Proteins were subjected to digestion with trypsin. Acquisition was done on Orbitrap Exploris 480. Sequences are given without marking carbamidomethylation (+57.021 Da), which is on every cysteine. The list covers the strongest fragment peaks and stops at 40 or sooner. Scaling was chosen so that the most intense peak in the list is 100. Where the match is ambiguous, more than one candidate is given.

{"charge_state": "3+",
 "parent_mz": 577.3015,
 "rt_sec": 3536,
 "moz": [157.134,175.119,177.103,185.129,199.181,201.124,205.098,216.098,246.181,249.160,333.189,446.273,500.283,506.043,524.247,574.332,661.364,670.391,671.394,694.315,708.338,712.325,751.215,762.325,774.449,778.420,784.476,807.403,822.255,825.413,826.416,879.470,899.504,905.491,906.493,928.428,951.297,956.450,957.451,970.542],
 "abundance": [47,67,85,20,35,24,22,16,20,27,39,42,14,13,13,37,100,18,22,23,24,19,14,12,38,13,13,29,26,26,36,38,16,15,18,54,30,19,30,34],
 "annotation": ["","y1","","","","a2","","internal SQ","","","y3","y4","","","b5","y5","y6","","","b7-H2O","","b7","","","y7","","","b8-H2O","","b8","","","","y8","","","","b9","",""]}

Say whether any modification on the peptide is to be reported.
No reportable modification.

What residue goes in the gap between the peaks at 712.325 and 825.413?
The gap equals 113.088 and corresponds to leucine or isoleucine (L/I), which has a residue mass of 113.084.

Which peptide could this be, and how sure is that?
#1 VESAHSTIMLSQLSAR [near certain]

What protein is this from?
Uncharacterized protein (CHLRE_03g171100v5, A0A2K3DX26), residues 83 to 98.

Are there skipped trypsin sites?
Zero.